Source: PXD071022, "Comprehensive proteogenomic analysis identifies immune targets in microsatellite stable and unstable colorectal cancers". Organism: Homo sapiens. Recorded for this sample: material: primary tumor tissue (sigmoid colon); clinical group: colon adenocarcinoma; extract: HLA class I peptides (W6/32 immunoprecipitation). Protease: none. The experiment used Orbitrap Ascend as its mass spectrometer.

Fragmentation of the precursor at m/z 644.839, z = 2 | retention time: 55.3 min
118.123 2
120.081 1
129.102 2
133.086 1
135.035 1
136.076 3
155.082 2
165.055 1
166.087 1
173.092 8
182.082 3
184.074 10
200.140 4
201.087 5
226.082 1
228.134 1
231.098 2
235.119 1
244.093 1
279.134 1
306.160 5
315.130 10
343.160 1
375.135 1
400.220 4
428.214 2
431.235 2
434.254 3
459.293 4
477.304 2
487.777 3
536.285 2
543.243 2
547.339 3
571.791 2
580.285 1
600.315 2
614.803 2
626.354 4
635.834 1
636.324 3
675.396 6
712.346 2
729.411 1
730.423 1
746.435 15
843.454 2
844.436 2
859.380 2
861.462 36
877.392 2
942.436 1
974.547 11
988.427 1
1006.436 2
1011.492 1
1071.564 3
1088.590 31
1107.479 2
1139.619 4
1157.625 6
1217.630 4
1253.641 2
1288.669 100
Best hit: AENIDAQLKRM 99%
Modified residues: none
Molecular formula: C53H93N17O18S
Bonds covered: 10 of 10
Protein's organism: Homo sapiens
Measured neutral mass: 1287.663 Da
Fragment ions: 1288.669 prec | 861.462 y7 | 1088.590 y9 | 746.435 y6 | 974.547 y8 | 315.130 b3 | 173.092 a2 | 675.396 y5 | 201.087 b2 | 306.160 y2 | 1217.630 y10 | 1139.619 b10 | 200.140 internal-NI-CO | 400.220 a4 | 434.254 y3 | 547.339 y4 | 1071.564 y9-NH3 | 636.324 prec-NH3²⁺ | 487.777 y8²⁺ | 844.436 y7-NH3 | 600.315 y10-H2O²⁺ | 543.243 b5 | 843.454 y7-H2O | 428.214 b4 | 536.285 y9-NH3²⁺ | 431.235 y7²⁺ | 226.082 internal-EN-H2O | 244.093 internal-EN | 343.160 internal-NID | 729.411 y6-NH3 | 228.134 internal-NI | 635.834 prec-H2O²⁺